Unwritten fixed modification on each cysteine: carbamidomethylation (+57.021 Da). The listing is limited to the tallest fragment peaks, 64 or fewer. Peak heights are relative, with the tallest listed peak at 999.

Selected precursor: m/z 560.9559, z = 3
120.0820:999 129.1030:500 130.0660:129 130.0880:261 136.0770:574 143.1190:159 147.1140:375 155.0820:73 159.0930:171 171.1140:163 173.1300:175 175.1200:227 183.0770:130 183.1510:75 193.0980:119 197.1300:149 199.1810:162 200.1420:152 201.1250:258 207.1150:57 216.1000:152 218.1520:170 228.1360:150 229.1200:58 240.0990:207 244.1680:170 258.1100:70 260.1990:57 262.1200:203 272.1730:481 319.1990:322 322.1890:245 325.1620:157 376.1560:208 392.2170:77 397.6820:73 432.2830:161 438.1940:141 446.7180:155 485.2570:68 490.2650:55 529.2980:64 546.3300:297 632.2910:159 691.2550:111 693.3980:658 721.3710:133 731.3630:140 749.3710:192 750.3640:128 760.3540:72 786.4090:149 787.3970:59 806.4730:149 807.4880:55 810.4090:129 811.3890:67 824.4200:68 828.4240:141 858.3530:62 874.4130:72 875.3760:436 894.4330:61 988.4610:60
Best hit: LAHYM[Oxidation]QDIFNITAK (99%)
PTMs: oxidation on M5; Elemental formula: C76H117N19O22S; Intensity explained: 56%; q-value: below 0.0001; Order taken from the database: L1-H3
Peak assignments: 120.0820 (immonium F); 129.1030 (y1-H2O); 130.0880 (y1-NH3); 136.0770 (immonium Y); 147.1140 (y1); 200.1420 (y2-H2O); 201.1250 (y2-NH3); 218.1520 (y2); 228.1360 (int(NI)); 229.1200 (int(DI)); 262.1200 (int(FN)); 319.1990 (y3); 322.1890 (b3); 432.2830 (y4); 438.1940 (b7^2); 485.2570 (b4); 529.2980 (y5-NH3); 546.3300 (y5); 632.2910 (b5); 693.3980 (y6); 760.3540 (b6); 806.4730 (y7); 858.3530 (b7-NH3); 875.3760 (b7); 988.4610 (b8)

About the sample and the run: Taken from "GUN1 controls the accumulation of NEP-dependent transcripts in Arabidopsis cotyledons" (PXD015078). Sample organism: Arabidopsis thaliana. Conditions of this sample: strain: Col-0; genotype: wild type; material: seedlings (cotyledons); treatment: lincomycin; time: 6 days after sowing; extract: soluble protein fraction. Protease used: trypsin. Instrument = Q Exactive.